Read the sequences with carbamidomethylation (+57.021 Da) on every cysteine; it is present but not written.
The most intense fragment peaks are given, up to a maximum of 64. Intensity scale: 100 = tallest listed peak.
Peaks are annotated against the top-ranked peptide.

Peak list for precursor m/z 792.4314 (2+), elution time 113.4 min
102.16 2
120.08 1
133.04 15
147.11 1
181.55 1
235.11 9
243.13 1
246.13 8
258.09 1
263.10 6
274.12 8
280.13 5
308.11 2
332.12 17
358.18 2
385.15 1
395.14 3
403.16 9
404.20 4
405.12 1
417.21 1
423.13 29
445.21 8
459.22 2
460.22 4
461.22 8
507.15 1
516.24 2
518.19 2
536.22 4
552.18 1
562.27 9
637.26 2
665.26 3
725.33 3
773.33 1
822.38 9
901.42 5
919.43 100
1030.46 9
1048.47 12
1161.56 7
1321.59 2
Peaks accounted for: no assignments
Assignment: not identified

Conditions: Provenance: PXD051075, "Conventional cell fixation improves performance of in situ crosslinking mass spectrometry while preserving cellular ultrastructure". The study's record names Escherichia coli and Homo sapiens. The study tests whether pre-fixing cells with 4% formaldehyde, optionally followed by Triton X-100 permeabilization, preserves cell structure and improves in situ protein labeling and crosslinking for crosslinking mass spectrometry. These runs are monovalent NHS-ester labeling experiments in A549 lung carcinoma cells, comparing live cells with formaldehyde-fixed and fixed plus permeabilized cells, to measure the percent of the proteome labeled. Recorded for this sample: strain: A549; material: cells; treatment: 4% formaldehyde fixation; dose: 1 mM labeling reagent; time: 30 min labeling; medium: Ham's F-12K with 10% FBS. The proteins were cleaved with trypsin. The instrument in this experiment was Orbitrap Eclipse; ions were fragmented by HCD.